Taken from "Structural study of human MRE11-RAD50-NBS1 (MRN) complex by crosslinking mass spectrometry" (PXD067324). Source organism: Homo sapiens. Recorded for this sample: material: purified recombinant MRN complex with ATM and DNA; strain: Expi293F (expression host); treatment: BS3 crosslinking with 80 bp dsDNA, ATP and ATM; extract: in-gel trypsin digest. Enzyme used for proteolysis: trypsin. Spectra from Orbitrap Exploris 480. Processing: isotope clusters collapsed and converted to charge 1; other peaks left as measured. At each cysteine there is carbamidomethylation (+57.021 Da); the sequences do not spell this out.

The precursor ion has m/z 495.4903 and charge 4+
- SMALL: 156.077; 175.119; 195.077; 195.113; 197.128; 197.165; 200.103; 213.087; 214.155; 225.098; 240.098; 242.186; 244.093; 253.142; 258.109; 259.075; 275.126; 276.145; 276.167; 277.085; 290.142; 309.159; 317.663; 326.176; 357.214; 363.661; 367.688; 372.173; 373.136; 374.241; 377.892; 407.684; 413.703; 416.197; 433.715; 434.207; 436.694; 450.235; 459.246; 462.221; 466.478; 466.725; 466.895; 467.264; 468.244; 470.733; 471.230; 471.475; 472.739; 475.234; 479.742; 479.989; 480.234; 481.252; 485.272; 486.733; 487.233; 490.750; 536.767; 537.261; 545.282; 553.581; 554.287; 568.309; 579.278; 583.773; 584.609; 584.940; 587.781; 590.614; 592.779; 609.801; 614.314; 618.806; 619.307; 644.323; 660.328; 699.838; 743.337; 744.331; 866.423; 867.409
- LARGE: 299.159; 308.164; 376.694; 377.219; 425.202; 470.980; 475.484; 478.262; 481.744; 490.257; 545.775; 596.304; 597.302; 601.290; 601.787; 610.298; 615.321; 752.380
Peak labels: 175.12 = y1 +R | 276.17 = y2 +T | 478.26 = y4 +TT | 615.32 = y5 +H | 308.16 = y5++ | 752.38 = y6 +H | 376.69 = y6++ | 866.42 = y7 +N | 433.72 = y7++ | 490.26 = y8++ +L | 554.29 = y9++ +Q | 618.81 = y10++ +E | 242.19 = b2 +KL | 357.21 = b3 +D | 485.27 = b4 +Q | 596.30 = b5 +E[Dehydrated] | 743.34 = b6 +M[Oxidation] | 372.17 = b6++ | 436.69 = b7++ +E | 299.16 = y5-H2O++ | 367.69 = y6-H2O++ | 425.20 = y7-NH3++ | 481.25 = y8-H2O++ | 481.74 = y8-NH3++ | 545.28 = y9-H2O++ | 545.78 = y9-NH3++ | 609.80 = y10-H2O++ | 610.30 = y10-NH3++ | 467.26 = b4-H2O | 468.24 = b4-NH3 | 579.28 = b5-NH3 | 290.14 = b5-NH3++ | 363.66 = b6-NH3++ | 568.31 = a5 | 240.10 = internal-QE[Dehydrated] | 244.09 = internal-DQ | 258.11 = internal-EQ | 259.08 = internal-E[Dehydrated]M[Oxidation] | 275.13 = internal-HH | 277.09 = internal-M[Oxidation]E | 619.31 = y10++ 13C
Likeliest peptide: KLDQE[Dehydrated]M[Oxidation]EQLNHHTTTR, probability 0.75; KLD[Dehydrated]QEM[Oxidation]EQLNHHTTTR, probability 0.05; KLDQEM[Oxidation]E[Dehydrated]QLNHHTTTR, probability 0.05
Protein: DNA repair protein RAD50 (RAD50, Q92878)
Position in protein: 520-535
Measured neutral mass: 1977.932 Da